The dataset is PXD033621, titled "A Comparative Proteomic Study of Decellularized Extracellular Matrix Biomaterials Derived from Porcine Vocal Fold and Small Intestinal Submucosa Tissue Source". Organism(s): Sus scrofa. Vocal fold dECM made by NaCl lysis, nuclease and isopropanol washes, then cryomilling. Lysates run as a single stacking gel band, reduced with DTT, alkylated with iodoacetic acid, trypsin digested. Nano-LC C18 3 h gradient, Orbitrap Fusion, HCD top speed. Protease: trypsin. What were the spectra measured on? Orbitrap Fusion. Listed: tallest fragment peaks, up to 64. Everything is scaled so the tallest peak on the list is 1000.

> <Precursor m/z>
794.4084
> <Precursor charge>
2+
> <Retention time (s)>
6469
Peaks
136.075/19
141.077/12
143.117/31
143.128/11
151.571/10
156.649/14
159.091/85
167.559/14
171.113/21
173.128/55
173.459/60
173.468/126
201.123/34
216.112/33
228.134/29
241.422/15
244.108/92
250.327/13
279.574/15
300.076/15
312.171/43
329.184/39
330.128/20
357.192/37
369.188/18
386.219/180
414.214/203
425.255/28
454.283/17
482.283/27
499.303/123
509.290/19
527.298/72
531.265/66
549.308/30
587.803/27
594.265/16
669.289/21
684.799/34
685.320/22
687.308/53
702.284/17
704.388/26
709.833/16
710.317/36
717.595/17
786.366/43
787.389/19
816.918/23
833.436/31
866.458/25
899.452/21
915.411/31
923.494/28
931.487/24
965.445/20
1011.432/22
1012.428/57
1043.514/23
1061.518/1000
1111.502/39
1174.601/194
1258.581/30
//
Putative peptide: GIGWIPMESLEVEK
Probability correct: 90%
Chemical formula: C72H114N16O22S
Calculated monoisotopic mass: 1586.8014 Da
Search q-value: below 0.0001
Neutral mass: 1586.802 Da
Marked peaks: [(143.117, "a2+"), (159.091, "W immonium"), (171.113, "b2+"), (173.128, "int SL-CO"), (201.123, "int SL"), (216.112, "int GW-CO"), (228.134, "b3+"), (244.108, "int GW"), (357.192, "int IGW"), (386.219, "a4+"), (414.214, "b4+"), (499.303, "a5+"), (509.290, "b5-H2O+"), (527.298, "b5+"), (531.265, "y9++"), (587.803, "y10++"), (704.388, "y6+"), (1043.514, "y9-H2O+"), (1061.518, "y9+"), (1174.601, "y10+")]